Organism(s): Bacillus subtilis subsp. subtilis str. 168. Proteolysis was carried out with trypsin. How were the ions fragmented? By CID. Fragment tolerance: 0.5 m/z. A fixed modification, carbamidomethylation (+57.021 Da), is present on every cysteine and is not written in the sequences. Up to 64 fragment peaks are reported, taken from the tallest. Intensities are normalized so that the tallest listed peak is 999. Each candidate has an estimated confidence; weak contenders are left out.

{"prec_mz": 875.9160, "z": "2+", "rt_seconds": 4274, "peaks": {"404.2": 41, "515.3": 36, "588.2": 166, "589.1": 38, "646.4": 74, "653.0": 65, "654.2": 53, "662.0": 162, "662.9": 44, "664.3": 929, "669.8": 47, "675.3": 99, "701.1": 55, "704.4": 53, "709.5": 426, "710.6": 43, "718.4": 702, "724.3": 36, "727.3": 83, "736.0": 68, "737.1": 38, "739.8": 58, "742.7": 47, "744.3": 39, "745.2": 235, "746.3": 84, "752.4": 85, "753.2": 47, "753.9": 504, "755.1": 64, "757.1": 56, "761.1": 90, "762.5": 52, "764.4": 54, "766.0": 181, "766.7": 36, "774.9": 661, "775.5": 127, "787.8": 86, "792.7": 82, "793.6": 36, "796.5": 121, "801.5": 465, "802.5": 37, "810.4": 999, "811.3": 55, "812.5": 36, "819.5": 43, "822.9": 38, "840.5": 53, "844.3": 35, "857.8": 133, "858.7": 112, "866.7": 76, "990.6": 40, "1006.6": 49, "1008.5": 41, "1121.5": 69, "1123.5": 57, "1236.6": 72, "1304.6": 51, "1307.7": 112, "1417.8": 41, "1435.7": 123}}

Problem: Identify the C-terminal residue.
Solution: L/I (leucine or isoleucine).

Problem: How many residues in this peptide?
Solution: Its length is 16 residues.

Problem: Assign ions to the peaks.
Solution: y5 = 515.3, y15²⁺ = 819.5, b7 = 762.5, b9 = 1006.6, b10 = 1121.5, b11 = 1236.6, b12 = 1307.7, b13 = 1435.7, b13²⁺ = 718.4, b14²⁺ = 774.9, y7-H2O = 727.3, b13-H2O = 1417.8, y7 or b7-NH3 = 745.2, b15²⁺ or y15-H2O²⁺ = 810.4

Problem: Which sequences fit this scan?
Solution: LPHGTQQDEDDAQLAL, 99%

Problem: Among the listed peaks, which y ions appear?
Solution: y5 and y15.